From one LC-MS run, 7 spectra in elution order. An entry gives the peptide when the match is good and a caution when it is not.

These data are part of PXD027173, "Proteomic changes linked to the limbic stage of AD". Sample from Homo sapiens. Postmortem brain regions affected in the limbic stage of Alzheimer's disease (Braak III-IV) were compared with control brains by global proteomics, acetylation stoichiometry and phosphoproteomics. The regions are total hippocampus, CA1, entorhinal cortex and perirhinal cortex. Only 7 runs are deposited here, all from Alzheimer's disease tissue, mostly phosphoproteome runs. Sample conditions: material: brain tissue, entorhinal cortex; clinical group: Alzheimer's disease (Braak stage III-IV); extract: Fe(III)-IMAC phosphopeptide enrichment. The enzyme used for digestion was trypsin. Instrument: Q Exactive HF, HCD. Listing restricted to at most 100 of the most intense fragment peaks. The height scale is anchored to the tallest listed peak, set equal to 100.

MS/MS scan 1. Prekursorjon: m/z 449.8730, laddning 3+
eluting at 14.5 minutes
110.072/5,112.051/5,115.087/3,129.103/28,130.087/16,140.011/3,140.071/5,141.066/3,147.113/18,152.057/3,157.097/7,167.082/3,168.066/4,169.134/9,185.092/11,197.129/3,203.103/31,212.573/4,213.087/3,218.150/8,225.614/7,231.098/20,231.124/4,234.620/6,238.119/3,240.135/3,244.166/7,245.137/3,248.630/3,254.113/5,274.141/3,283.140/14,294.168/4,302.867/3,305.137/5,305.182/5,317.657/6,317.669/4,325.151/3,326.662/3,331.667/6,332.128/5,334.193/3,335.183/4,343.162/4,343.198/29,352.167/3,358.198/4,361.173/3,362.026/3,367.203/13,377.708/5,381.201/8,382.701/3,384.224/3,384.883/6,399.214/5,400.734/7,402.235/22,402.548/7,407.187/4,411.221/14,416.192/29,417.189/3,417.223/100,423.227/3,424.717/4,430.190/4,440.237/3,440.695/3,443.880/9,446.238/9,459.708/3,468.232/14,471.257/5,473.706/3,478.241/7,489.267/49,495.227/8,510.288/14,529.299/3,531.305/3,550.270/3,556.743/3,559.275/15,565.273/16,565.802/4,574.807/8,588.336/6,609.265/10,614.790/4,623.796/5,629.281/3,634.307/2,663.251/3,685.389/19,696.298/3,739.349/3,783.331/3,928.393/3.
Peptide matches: {"RHSSPSSPTS[+79.9663]PK": "65%", "RHSSPSSPT[+79.9663]SPK": "20%", "RHSSPSS[+79.9663]PTSPK": "10%"}
Too few site-determining ions to place the modification firmly.
Fragment matches for the leading candidate: 110.07 [H immonium], 129.10 [y1-H2O], 130.09 [y1-NH3], 147.11 [y1], 157.10 [y3-H3PO4(2+)], 225.61 [b4-H2O(2+)], 234.62 [b4(2+)], 244.17 [y2], 274.14 [b5-H2O(2+)], 294.17 [b2], 305.14 [y5(2+)], 317.66 [b6-H2O(2+)], 326.66 [b6(2+)], 361.17 [b7-H2O(2+)], 381.20 [b3], 440.24 [a4], 440.70 [y8(2+)], 468.23 [b4], 609.27 [y5], 634.31 [b6-H2O], 696.30 [y6], 739.35 [b7], 783.33 [y7]

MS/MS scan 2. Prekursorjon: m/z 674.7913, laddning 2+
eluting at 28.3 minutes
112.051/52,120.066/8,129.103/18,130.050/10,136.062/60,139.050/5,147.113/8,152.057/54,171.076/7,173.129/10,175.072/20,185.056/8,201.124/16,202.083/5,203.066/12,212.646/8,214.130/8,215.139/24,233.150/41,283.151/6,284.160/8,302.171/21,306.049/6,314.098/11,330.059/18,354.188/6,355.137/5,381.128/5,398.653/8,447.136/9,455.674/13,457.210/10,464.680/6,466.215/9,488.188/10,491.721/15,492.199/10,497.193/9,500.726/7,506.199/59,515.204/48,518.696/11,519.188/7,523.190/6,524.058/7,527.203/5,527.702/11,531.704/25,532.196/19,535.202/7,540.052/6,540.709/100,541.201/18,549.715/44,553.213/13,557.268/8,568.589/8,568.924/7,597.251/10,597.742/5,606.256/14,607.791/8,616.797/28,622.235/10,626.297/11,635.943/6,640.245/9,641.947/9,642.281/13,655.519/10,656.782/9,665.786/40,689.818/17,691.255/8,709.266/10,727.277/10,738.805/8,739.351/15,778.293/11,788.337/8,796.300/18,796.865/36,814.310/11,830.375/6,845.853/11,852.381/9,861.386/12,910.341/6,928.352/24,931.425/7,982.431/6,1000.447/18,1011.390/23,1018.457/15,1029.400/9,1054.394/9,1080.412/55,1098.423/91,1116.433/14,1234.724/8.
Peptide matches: {"RGS[+79.9663]ATSSSNTSLT": "98%"}
Elemental formula: C48H86N17O26P
Explained intensity: 40%
Order not fixed by the main ion series: R1-G2, A4-T5
Fragment matches: 120.07 [y1], 214.13 [b2], 215.14 [y2-H2O], 233.15 [y2], 283.15 [b3-H3PO4], 302.17 [y3-H2O], 354.19 [b4-H3PO4], 355.14 [b7-H2O(2+)], 381.13 [b3], 398.65 [b8-H2O(2+)], 455.67 [b9-H2O(2+)], 464.68 [b9(2+)], 466.22 [b10-H3PO4(2+)], 506.20 [b10-H2O(2+)], 515.20 [b10(2+)], 535.20 [b5-H2O], 549.72 [b11-H2O(2+)], 553.21 [b5], 606.26 [b12-H2O(2+)], 622.24 [b6-H2O], 640.25 [b6], 665.79 [prec-H2O(2+)], 709.27 [b7-H2O], 727.28 [b7], 796.30 [b8-H2O], 814.31 [b8], 830.38 [b9-H3PO4], 910.34 [b9-H2O], 928.35 [b9], 931.43 [b10-H3PO4], 1011.39 [b10-H2O], 1018.46 [b11-H3PO4], 1029.40 [b10], 1098.42 [b11-H2O], 1116.43 [b11]

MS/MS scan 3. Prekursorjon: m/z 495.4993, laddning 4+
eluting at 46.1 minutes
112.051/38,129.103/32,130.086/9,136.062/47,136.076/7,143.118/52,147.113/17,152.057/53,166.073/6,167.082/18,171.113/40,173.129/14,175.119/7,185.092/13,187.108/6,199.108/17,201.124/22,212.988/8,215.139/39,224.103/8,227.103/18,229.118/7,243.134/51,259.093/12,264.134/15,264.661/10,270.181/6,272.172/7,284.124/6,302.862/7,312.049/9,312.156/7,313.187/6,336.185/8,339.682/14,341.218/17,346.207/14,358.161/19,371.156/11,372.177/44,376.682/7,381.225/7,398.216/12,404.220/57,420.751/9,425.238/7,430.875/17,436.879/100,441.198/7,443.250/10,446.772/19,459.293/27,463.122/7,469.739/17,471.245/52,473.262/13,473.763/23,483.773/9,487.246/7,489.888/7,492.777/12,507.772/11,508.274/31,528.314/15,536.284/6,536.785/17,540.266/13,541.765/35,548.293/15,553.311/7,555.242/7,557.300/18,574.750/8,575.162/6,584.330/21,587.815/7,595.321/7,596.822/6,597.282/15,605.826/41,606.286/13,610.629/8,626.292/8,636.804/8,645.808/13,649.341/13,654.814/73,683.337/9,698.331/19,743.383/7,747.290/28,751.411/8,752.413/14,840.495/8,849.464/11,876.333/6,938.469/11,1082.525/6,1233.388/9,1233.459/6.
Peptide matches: {"IEEVLSPEGSPSKS[+79.9663]PSKK": "98%"}
Elemental formula: C82H140N21O33P
Explained intensity: 52%
Order not fixed by the main ion series: I1-E2, G9-S10, P11-K13, P15-K17
Fragment matches: 129.10 [y1-H2O], 130.09 [y1-NH3], 147.11 [y1], 167.08 [int SP-H2O], 173.13 [int LS-CO], 185.09 [int SP], 199.11 [int PE-CO], 201.12 [int LS], 215.14 [a2], 227.10 [int PE], 229.12 [int EV], 243.13 [b2], 259.09 [int EE], 264.66 [y5-H3PO4(2+)], 284.12 [int PEG], 313.19 [int PSK], 358.16 [int EEV], 371.16 [int SPEG], 372.18 [b3], 420.75 [y8-H3PO4(2+)], 436.88 [y12(3+)], 443.25 [a4], 459.29 [y4], 469.74 [y8(2+)], 471.25 [b4], 492.78 [y10-H3PO4(2+)], 528.31 [y5-H3PO4], 541.77 [y10(2+)], 555.24 [int PEGSPS], 557.30 [y11-H3PO4(2+)], 584.33 [b5], 597.28 [y11-H2O(2+)], 605.83 [y12-H3PO4(2+)], 606.29 [y11(2+)], 626.29 [y5], 645.81 [y12-H2O(2+)], 649.34 [y13-H3PO4(2+)], 654.81 [y12(2+)], 698.33 [y13(2+)], 840.50 [y8-H3PO4], 938.47 [y8], 1082.53 [y10]

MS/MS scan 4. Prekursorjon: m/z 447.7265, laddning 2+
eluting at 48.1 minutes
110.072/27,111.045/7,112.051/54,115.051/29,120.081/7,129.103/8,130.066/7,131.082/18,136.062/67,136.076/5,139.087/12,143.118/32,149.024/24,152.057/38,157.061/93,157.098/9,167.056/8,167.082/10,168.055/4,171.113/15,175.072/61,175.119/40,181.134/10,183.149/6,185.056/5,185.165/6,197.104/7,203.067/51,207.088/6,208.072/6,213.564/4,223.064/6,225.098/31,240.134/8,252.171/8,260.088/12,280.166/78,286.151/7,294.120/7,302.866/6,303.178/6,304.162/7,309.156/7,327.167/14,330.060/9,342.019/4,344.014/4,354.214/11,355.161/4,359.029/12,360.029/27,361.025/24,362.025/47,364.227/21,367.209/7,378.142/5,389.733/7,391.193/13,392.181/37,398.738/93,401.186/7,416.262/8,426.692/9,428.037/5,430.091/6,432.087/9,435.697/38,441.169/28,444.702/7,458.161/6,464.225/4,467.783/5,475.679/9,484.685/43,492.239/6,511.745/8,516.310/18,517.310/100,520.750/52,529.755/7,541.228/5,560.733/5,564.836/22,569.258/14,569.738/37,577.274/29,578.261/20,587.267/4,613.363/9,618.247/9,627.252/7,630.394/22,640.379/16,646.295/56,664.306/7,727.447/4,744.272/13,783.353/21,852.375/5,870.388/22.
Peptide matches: {"S[+79.9663]PITIQR": "99%"}
Elemental formula: C35H64N11O14P
Explained intensity: 21%
Order not fixed by the main ion series: none
Fragment matches: 167.08 [b2-H3PO4], 175.12 [y1], 280.17 [b3-H3PO4], 286.15 [y2-NH3], 303.18 [y2], 364.23 [y6(2+)], 378.14 [b3], 398.74 [prec-H3PO4(2+)], 416.26 [y3], 517.31 [y4], 613.36 [y5-NH3], 630.39 [y5], 727.45 [y6]

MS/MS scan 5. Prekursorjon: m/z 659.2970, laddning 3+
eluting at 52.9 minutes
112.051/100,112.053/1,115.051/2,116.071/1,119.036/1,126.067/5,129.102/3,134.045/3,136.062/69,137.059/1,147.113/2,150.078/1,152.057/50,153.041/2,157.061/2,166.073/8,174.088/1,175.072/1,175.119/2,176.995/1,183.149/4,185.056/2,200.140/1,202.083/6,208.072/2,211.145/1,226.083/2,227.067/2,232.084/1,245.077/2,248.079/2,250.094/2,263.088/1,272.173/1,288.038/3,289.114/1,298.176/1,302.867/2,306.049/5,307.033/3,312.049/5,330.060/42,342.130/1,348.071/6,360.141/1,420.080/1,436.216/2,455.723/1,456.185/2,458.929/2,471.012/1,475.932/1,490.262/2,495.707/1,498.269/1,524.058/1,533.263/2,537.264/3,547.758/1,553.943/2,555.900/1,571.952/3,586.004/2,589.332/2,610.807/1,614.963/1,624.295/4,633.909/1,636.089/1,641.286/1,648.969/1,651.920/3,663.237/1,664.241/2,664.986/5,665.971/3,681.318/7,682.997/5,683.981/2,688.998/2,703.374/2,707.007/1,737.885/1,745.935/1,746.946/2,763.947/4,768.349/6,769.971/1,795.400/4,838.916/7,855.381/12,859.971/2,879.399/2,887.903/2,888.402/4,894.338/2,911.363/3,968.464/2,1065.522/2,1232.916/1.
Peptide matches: {"SNSDS[+79.9663]ARLPISSGSTSSSR": "99%"}
Elemental formula: C73H127N26O36P
Explained intensity: 16%
Order not fixed by the main ion series: S1-N2, D4-S5, A6-L8
Fragment matches: 174.09 [a2], 175.12 [y1], 185.06 [b2-NH3], 202.08 [b2], 289.11 [b3], 436.22 [y4], 455.72 [b9-H3PO4(2+)], 456.19 [b8(2+)], 495.71 [b9-H2O(2+)], 533.26 [y11(2+)], 537.26 [y5], 624.30 [y6], 681.32 [y7], 703.37 [y14(2+)], 737.89 [y15-H3PO4(2+)], 768.35 [y8], 795.40 [y16-H3PO4(2+)], 838.92 [y17-H3PO4(2+)], 855.38 [y9], 887.90 [y17(2+)], 894.34 [b8-NH3], 911.36 [b8], 968.46 [y10], 1065.52 [y11]

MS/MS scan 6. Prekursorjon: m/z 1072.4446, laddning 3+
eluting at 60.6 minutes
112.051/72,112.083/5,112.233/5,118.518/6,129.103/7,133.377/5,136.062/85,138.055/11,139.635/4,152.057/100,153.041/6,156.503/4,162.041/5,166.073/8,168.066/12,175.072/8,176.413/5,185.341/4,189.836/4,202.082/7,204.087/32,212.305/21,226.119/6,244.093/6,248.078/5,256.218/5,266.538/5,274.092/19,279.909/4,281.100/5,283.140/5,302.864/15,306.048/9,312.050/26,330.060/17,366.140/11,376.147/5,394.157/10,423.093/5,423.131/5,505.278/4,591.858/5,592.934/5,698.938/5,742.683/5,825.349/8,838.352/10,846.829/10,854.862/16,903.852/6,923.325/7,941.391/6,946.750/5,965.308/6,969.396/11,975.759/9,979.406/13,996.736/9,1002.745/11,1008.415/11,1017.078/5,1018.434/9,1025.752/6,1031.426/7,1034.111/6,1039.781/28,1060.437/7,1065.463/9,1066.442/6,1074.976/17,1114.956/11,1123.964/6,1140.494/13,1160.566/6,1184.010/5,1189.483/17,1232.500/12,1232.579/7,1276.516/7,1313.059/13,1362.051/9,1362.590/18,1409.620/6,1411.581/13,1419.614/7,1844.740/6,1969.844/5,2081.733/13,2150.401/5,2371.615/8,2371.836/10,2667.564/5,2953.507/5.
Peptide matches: {"SKS[+79.9663]DNSSHPQKDEGDNPETIMSSGNVNSSS": "30%", "SKSDNS[+79.9663]SHPQKDEGDNPETIMSSGNVNSSS": "25%", "SKSDNSS[+79.9663]HPQKDEGDNPETIMSSGNVNSSS": "20%", "S[+79.9663]KSDNSSHPQKDEGDNPETIMSSGNVNSSS": "10%"}
Too few site-determining ions to place the modification firmly.
Fragment matches for the leading candidate: 175.07 [y2-H2O], 376.15 [y4-H2O], 394.16 [y4], 825.35 [b8-H3PO4], 838.35 [y9], 846.83 [b15(2+)], 854.86 [b16-H3PO4(2+)], 903.85 [b16(2+)], 923.33 [b8], 969.40 [y10], 1018.43 [b19-H3PO4(2+)], 1039.78 [prec-H3PO4(3+)], 1066.44 [prec-H2O(3+)], 1074.98 [b20-H3PO4(2+)], 1114.96 [b20-H2O(2+)], 1123.96 [b20(2+)], 1140.49 [b21-H3PO4(2+)], 1184.01 [b22-H3PO4(2+)], 1189.48 [b21(2+)], 1313.06 [b25-H3PO4(2+)], 1362.05 [b25(2+)], 1362.59 [b26-H3PO4(2+)], 1409.62 [y14], 1411.58 [b26(2+)], 1419.61 [b27-H3PO4(2+)]

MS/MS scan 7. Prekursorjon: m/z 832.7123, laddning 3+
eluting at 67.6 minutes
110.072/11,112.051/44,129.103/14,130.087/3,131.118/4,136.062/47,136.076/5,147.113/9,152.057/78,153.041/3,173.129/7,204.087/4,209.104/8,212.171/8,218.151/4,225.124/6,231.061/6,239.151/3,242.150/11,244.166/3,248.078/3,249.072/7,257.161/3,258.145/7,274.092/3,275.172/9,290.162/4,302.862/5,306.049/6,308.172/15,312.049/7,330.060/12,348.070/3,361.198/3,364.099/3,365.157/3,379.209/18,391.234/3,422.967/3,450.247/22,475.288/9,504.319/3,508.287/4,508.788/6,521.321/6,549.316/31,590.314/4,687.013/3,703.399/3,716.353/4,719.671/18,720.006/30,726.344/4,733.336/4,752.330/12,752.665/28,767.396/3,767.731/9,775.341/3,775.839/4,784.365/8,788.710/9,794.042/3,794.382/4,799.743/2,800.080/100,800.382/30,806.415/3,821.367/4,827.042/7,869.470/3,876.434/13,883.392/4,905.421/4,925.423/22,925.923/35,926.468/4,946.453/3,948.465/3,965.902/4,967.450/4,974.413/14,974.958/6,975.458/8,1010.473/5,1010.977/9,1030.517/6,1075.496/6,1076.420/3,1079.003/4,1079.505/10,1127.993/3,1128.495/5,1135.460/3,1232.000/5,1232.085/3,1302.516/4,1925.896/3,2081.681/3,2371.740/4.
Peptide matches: {"LQHAVPADDGTTRS[+79.9663]PS[+79.9663]IDSIQK": "85%", "LQHAVPADDGTT[+79.9663]RSPS[+79.9663]IDSIQK": "5%", "LQHAVPADDGT[+79.9663]TRSPS[+79.9663]IDSIQK": "5%"}
Too few site-determining ions to place the modification firmly.
Elemental formula: C98H164N30O42P2
Explained intensity: 37%
Order not fixed by the main ion series: L1-Q2, P6-D9, G10-S14, P15-S16, S19-I20
Fragment matches for the leading candidate: 110.07 [H immonium], 129.10 [y1-H2O], 130.09 [y1-NH3], 147.11 [y1], 225.12 [b2-NH3], 242.15 [b2], 257.16 [y2-H2O], 258.15 [y2-NH3], 275.17 [y2], 308.17 [int HAV], 361.20 [b3-H2O], 379.21 [b3], 450.25 [b4], 475.29 [y4], 521.32 [a5], 549.32 [b5], 590.31 [y5], 703.40 [y6], 716.35 [b14-H3PO4(2+)], 726.34 [y13-H3PO4(2+)], 752.33 [y20(3+)], 752.67 [y20(3+) iso1], 775.34 [y13(2+)], 775.84 [y13(2+) iso1], 827.04 [prec-NH3(3+)], 869.47 [y8-H3PO4], 925.42 [y17-H3PO4(2+)], 925.92 [y17-H3PO4(2+) iso1], 965.90 [y17-NH3(2+)], 967.45 [y8], 974.41 [y17(2+)], 974.96 [y18-H3PO4(2+)], 975.46 [y18-H3PO4(2+) iso1], 1010.47 [y19-H3PO4(2+)], 1010.98 [y19-H3PO4(2+) iso1], 1079.00 [y20-H3PO4(2+)], 1127.99 [y20(2+)], 1128.50 [y20(2+) iso1]